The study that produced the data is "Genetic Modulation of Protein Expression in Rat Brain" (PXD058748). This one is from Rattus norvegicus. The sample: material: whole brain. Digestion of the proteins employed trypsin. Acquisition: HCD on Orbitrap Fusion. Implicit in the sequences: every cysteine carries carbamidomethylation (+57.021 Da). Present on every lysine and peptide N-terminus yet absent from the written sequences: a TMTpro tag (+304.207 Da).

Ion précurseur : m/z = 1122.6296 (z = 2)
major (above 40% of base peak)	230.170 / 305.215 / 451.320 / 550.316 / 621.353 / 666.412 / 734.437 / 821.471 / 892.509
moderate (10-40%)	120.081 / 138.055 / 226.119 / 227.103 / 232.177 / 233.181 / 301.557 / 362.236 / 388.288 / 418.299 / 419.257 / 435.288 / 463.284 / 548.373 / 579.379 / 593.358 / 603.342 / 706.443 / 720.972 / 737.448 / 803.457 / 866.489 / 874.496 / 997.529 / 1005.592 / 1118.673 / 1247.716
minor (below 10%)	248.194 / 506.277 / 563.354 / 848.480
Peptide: GTSALSALLEMEASQK (confidence 99%)
PTMs: only the fixed ones | Backbone bonds with an ion: 15 of 15 | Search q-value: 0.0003 | Source protein: GATOR1 complex protein DEPDC5 (Depdc5, A0A8I5YBC5) | Position in protein: 1036-1051 | Species: Rattus norvegicus | Observed mass: 2243.245 Da | Residues whose order the peaks leave open: none
Peak labels:
| m/z | ion |
|---|---|
| 451.320 | y1 |
| 579.379 | y2 |
| 666.412 | y3 |
| 737.448 | y4 |
| 866.489 | y5 |
| 997.529 | y6 |
| 362.236 | b1 |
| 463.284 | b2 |
| 550.316 | b3 |
| 621.353 | b4 |
| 734.437 | b5 |
| 821.471 | b6 |
| 892.509 | b7 |
| 1005.592 | b8 |
| 1118.673 | b9 |
| 1247.716 | b10 |
| 848.480 | y5-H2O |
| 603.342 | b4-H2O |
| 803.457 | b6-H2O |
| 874.496 | b7-H2O |
| 435.288 | a2 |
| 593.358 | a4 |
| 706.443 | a5 |
| 305.215 | intact tag |